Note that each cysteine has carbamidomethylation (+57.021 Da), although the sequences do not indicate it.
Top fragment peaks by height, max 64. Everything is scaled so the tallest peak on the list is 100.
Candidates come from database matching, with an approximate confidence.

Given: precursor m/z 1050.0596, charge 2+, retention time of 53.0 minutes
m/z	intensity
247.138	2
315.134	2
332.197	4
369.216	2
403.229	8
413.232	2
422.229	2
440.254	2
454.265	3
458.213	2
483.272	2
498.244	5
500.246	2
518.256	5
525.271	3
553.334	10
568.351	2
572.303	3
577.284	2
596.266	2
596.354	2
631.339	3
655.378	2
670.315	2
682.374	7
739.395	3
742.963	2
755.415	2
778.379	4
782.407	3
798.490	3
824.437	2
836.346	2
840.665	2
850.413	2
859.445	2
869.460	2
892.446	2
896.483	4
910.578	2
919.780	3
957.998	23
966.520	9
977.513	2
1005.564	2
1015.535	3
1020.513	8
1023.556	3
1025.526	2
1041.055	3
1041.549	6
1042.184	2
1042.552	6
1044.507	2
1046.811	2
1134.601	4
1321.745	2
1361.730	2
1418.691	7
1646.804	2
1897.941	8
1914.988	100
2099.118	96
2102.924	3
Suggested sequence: AIPTAVEGQVLQNFLDANAK
Chance of being right: 99%
Lower-ranked matches: none
Theoretical neutral mass: 2098.1059 Da | Intensity explained: 69% | Bonds covered: 11 of 19 | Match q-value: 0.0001 | Protein's organism: Flavobacterium johnsoniae | Observed mass: 2098.105 Da
Ion assignments:
| m/z | ion |
|---|---|
| 403.229 | y4 |
| 454.265 | b5 |
| 500.246 | y5-H2O |
| 518.256 | y5 |
| 553.334 | b6 |
| 631.339 | y6 |
| 682.374 | b7 |
| 739.395 | b8 |
| 892.446 | y8 |
| 957.998 | y18^2 |
| 966.520 | b10 |
| 1020.513 | y9 |
| 1041.055 | precursor-H2O^2 |
| 1041.549 | precursor-NH3^2 |
| 1914.988 | y18 |
| 2099.118 | precursor |

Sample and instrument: Organism: Flavobacterium johnsoniae. Protease used: trypsin. The mass spectrometer was timsTOF Pro.